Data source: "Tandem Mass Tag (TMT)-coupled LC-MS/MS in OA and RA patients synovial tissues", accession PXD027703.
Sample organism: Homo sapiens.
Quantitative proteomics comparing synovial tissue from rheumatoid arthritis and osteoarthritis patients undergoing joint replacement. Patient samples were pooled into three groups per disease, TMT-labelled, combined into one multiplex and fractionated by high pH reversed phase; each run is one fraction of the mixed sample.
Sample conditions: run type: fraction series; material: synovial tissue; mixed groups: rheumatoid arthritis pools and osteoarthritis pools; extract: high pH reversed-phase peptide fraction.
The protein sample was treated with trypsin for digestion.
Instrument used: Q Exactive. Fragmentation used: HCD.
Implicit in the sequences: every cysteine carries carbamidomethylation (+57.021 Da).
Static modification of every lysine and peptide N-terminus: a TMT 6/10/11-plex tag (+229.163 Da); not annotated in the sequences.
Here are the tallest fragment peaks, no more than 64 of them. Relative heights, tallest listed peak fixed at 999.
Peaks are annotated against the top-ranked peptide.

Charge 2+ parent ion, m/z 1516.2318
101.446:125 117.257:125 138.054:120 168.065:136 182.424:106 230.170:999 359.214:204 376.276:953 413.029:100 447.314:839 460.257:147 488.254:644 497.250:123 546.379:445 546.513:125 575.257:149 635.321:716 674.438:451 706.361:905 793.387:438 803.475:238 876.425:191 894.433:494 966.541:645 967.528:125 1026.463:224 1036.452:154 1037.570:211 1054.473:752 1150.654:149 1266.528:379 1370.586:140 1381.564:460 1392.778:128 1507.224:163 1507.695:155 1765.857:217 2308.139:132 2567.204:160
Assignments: 230.170 -> intact tag; 359.214 -> b1; 376.276 -> y1; 447.314 -> y2; 460.257 -> a2; 488.254 -> b2; 546.379 -> y3; 635.321 -> b3; 674.438 -> y4; 706.361 -> b4; 793.387 -> b5; 803.475 -> y5; 876.425 -> b6-H2O; 894.433 -> b6; 966.541 -> y6; 1036.452 -> b7-H2O; 1037.570 -> y7; 1054.473 -> b7; 1150.654 -> y8; 1266.528 -> b9; 1381.564 -> b10; 1392.778 -> y10; 1507.224 -> p-H2O^2; 1507.695 -> p-NH3^2
Candidate peptides:
1. EEFASTCPDDEEIELAYEQVAK | almost certain, 99%
Modified residues: only the fixed ones; Molecular formula: C126[13C]8H205N27[15N]2O48S; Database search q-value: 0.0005; Species: Homo sapiens; Measured neutral mass: 3030.449 Da; Order not shown by the fragments: P8-D9, I13-E14